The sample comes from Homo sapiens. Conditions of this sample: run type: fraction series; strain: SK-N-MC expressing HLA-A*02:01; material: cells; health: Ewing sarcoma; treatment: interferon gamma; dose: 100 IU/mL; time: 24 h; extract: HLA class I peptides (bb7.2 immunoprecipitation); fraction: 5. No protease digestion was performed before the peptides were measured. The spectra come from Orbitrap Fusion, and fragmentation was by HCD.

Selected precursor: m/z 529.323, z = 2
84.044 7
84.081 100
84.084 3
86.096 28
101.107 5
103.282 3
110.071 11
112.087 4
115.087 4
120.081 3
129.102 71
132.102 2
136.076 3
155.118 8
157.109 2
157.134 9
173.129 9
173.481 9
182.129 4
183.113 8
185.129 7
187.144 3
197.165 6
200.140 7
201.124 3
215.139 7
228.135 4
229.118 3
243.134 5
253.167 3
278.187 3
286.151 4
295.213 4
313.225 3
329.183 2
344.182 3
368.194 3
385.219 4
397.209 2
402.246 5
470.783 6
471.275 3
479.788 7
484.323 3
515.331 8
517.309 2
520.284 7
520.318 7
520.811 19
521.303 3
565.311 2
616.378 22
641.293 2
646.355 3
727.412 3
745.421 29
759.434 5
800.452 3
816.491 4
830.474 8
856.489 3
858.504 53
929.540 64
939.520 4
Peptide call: KALETLRQV
Chance of being right: 99%
Elemental formula: C46H84N14O14
Cleavages seen: 7 of 8
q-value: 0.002
Protein's organism: Homo sapiens
Marked peaks: 84.08 is imm. K-NH3, 929.54 is y8, 858.50 is y7, 745.42 is y6, 86.10 is imm. L/I, 616.38 is y5, 520.81 is precursor-NH3++, 157.13 is AL-CO internal, 515.33 is y4, 183.11 is b2-NH3, 520.32 is precursor-H2O++, 215.14 is TL internal, 200.14 is b2, 185.13 is AL internal, 84.04 is imm. E-H2O, 470.78 is b8++, 101.11 is a1, 243.13 is LE internal, 402.25 is y3, 112.09 is imm. R-NH3, 385.22 is y3-NH3, 228.14 is y2-H2O, 295.21 is b3-H2O, 182.13 is b2-H2O, 187.14 is TL-CO internal, 727.41 is y6-H2O, 229.12 is y2-NH3, 313.23 is b3, 344.18 is LET internal